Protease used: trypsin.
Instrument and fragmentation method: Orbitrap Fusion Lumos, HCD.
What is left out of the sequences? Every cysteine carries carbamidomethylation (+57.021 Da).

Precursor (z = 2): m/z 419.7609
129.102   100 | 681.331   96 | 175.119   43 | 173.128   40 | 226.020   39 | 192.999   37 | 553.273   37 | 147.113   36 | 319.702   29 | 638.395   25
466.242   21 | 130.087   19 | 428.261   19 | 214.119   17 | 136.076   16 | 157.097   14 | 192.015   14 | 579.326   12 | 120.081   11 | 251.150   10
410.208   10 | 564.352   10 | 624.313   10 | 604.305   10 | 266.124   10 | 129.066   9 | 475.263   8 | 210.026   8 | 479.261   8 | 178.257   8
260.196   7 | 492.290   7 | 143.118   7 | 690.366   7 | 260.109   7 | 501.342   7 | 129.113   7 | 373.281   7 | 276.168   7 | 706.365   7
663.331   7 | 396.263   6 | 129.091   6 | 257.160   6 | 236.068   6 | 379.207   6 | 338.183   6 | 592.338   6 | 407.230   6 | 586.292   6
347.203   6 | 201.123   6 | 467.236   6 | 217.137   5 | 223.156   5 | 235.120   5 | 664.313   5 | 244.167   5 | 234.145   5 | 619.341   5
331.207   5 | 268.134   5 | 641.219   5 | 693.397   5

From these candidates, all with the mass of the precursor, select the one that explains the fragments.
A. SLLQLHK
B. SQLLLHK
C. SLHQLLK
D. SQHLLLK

C, namely SLHQLLK.

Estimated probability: 0.95
Fragment annotation: 129.102 = y1-H2O, 130.087 = y1-NH3, 147.113 = y1, 173.128 = a2, 201.123 = b2, 260.196 = y2, 319.702 = y5++, 338.183 = b3, 373.281 = y3, 379.207 = internal-LHQ, 466.242 = b4, 492.290 = internal-LHQL, 501.342 = y4, 579.326 = b5, 638.395 = y5